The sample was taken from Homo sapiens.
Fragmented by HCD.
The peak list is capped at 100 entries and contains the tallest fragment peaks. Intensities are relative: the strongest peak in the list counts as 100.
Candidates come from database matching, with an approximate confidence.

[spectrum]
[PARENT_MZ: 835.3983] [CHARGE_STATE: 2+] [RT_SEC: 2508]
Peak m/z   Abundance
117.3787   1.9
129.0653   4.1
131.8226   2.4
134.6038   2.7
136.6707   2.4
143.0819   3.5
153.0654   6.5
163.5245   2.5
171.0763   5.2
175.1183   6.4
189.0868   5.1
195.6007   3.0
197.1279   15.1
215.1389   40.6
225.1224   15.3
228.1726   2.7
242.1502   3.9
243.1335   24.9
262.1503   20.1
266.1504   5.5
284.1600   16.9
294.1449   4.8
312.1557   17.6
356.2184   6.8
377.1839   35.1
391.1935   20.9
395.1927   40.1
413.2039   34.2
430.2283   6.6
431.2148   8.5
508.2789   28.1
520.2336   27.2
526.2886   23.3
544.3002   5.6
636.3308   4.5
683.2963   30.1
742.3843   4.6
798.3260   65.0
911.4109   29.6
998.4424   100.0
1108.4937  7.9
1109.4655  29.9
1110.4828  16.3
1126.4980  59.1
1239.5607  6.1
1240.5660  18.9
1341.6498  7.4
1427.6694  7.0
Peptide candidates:
1. EISTLQSLDYEESR | almost certain, 99%
Elemental formula: C70H112N18O29
Theoretical neutral mass: 1668.7843 Da
Error: -1.3 ppm
Explained intensity: 71%
Protein match: Protocadherin gamma-A5 (PCDHGA5, Q9Y5G8)
Measured neutral mass: 1668.782 Da
Stretches of unproven order: E1-I2, S3-T4
Annotation:
  175.1183 y1 +R
  262.1503 y2 +S
  391.1935 y3 +E
  520.2336 y4 +E
  683.2963 y5 +Y
  798.3260 y6 +D
  911.4109 y7 +L
  998.4424 y8 +S
  1126.4980 y9 +Q
  1427.6694 y12 +STL
  243.1335 b2 +EI
  431.2148 b4 +ST
  544.3002 b5 +L
  1108.4937 y9-H2O
  1109.4655 y9-NH3
  225.1224 b2-H2O
  312.1557 b3-H2O
  413.2039 b4-H2O
  526.2886 b5-H2O
  215.1389 a2
  171.0763 int ST-H2O
  189.0868 int ST
  242.1502 int LQ
  430.2283 int STLQ